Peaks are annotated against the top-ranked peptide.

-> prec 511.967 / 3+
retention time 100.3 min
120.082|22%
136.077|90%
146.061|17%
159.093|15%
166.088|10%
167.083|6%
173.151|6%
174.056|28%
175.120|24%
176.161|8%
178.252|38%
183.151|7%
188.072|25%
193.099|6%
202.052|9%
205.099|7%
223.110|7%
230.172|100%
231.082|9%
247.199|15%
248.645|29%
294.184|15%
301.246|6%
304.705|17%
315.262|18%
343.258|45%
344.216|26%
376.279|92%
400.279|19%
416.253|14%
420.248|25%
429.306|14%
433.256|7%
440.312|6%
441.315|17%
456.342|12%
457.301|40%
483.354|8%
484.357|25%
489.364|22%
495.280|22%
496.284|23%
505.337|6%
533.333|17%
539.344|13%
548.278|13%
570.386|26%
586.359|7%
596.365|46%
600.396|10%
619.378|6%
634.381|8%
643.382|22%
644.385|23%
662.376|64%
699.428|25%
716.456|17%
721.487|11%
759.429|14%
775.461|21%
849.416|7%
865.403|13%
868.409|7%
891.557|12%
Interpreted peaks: y1 +K[TMT6plex] 376.279, y2 +Y 539.344, y3 +G 596.365, y4 +Y 759.429, b1 +[TMT6plex]-W[Trp->Kynurenin] 420.248, b2 +I 533.333, b3 +E 662.376, b4 +L 775.461, a2 505.337, a3 634.381, Imm-Y 136.077, Imm-W 159.093, tag ion 230.172
Rank 1: [TMT6plex]-W[Trp->Kynurenin]IELYGYK[TMT6plex] [highly likely, 90%]
Modifications: a TMT 6/10/11-plex tag on the N-terminus, oxidation to kynurenine on W1 and a TMT 6/10/11-plex tag on K8; Cleavages seen: 7 of 7; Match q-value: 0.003; Source protein: Nitrilase/cyanide hydratase and apolipoprotein N-acyltransferase (Dhaf_0304, B8G0V2); Residues: 152-159; Neutral mass: 1532.879 Da; Order not fixed by the main ion series: none

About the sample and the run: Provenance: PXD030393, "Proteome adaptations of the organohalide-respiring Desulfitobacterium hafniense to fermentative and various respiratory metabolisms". Source organism: Desulfitobacterium hafniense DCB-2. Sample conditions: strain: DCB-2; material: cells; extract: OFF-Gel peptide fraction; fraction: 07. enzyme=trypsin. Fragmentation by HCD; spectra measured on Orbitrap Fusion Lumos.